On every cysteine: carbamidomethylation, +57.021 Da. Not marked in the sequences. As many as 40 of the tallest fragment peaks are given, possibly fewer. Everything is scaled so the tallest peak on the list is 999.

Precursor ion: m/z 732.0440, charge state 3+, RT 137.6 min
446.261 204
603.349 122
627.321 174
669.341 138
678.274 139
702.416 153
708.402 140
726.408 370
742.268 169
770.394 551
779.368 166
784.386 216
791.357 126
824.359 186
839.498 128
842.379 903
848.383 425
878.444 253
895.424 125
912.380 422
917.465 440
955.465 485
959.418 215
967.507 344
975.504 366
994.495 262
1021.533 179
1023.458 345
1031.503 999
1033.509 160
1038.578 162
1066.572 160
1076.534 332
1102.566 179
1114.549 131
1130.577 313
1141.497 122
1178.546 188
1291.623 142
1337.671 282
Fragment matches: 678.274 y6-CH4SO+, 708.402 b8-H2O+, 726.408 b8+, 742.268 y6+, 784.386 y14++, 791.357 y7-CH4SO+, 839.498 b9+, 848.383 y8-CH4SO+, 912.380 y8+, 1141.497 y10+, 1291.623 y12-CH4SO+
Best candidate: ILASGANVILTTQGIDDM(ox)AM(ox)K (prob. 0.90)
Monoisotopic mass: 2193.1021 Da
Mass error: +3.7 ppm
Cleavages seen: 6 of 20
Measured neutral mass: 2193.110 Da

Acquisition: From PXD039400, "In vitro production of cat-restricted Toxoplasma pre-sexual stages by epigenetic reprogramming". Species in the dataset: Homo sapiens and Toxoplasma gondii RH. The proteins were cleaved with trypsin. Instrument of acquisition: Q Exactive HF.